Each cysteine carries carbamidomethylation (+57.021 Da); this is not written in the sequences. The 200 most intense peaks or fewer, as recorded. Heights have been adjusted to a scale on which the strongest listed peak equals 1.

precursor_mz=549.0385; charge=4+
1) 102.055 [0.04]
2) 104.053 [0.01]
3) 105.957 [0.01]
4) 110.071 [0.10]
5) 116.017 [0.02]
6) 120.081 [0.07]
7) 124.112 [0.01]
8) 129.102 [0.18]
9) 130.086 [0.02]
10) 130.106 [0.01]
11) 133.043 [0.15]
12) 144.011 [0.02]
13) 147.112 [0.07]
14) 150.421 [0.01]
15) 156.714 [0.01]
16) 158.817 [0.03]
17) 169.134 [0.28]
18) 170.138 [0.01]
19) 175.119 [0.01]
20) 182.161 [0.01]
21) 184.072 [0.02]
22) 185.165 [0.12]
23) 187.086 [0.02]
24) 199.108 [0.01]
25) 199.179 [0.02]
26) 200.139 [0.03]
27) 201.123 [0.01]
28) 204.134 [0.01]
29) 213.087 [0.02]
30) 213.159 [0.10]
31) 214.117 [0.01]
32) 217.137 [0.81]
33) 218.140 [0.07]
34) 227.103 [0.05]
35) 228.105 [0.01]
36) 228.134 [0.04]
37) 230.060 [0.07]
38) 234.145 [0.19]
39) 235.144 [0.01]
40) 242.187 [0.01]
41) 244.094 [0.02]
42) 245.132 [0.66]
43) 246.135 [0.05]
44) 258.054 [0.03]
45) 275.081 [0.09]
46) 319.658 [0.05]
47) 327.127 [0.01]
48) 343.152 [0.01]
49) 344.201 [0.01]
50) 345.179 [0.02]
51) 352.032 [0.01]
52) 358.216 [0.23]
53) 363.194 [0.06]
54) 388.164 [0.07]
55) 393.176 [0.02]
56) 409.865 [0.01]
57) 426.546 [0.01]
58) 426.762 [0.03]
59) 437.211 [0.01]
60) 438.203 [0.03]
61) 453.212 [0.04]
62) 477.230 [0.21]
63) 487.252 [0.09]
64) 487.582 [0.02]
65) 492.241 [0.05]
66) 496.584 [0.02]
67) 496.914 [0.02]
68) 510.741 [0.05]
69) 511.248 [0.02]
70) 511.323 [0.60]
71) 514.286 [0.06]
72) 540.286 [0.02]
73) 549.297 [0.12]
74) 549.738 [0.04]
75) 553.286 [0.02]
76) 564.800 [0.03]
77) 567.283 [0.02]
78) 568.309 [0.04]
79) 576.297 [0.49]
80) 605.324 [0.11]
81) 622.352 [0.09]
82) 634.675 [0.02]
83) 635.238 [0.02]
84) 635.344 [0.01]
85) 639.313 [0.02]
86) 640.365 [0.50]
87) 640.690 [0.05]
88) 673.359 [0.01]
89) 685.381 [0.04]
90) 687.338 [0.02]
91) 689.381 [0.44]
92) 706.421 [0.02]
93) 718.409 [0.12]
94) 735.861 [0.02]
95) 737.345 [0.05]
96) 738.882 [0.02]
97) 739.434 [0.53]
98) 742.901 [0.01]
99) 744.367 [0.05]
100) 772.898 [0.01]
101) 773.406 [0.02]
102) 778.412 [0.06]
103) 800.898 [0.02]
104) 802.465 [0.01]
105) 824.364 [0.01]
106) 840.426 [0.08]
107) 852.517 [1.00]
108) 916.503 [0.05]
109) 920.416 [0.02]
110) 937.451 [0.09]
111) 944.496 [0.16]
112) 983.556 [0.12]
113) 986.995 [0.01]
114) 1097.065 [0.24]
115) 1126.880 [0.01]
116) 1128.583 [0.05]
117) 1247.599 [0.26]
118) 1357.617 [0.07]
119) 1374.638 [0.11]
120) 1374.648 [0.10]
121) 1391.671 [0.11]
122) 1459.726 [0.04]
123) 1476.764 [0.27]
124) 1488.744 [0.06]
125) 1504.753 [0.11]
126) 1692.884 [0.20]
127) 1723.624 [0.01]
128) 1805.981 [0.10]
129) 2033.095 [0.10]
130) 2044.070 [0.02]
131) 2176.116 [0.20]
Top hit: CNILHADIKPDNILVNESK (99%)
Elemental formula: C94H157N27O31S
Theoretical neutral mass: 2192.1260 Da
Bonds covered: 16 of 18
Source protein: Serine/threonine-protein kinase PRP4 homolog (PRP4K, Q13523)
Position in protein: 809-827
Species: Homo sapiens
Order not fixed by the main ion series: P10-D11, N16-E17
Ions assigned:
102.055	immonium E
110.071	immonium H
129.102	y1-H2O
130.086	y1-NH3
130.106	y1-H2O+i
133.043	a1
147.112	y1
234.145	y2
258.054	b2-NH3
275.081	b2
319.658	b5^2
327.127	internal-PDN
345.179	y3-H2O
388.164	b3
426.546	b11^3
437.211	internal-LHAD
477.230	y4
564.800	y10^2
576.297	y5
639.313	b11^2
640.365	y17^3
685.381	y12^2
687.338	b12-H2O^2
689.381	y6
742.901	y13^2
744.367	b13-NH3^2
778.412	y14^2
800.898	b14-NH3^2
802.465	y7
824.364	b7
916.503	y8
920.416	b8-NH3
937.451	b8
1097.065	prec^2
1128.583	y10
1374.648	b12-NH3
1391.671	b12
1476.764	a13
1504.753	b13
1692.884	y15
1805.981	y16
2033.095	y18

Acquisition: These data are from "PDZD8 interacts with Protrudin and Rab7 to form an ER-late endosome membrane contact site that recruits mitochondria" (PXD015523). This sample is of Homo sapiens origin. DSP-crosslinked HCT116 lysates; antibody pull-down on protein G magnetic beads, on-column trypsin digestion, C18 StageTips; 50 cm PepMap column, 140 min gradient, Q Exactive Plus, data-dependent top-10 HCD; MaxQuant/Andromeda peak lists. Conditions of this sample: strain: HCT116; material: cells; treatment: DSP crosslinking; extract: immunoprecipitation, on-bead tryptic digest. Proteolytic enzyme: trypsin. The measurements were made on Q Exactive Plus. Fragments with a clear isotope pattern were recalculated as singly charged ions.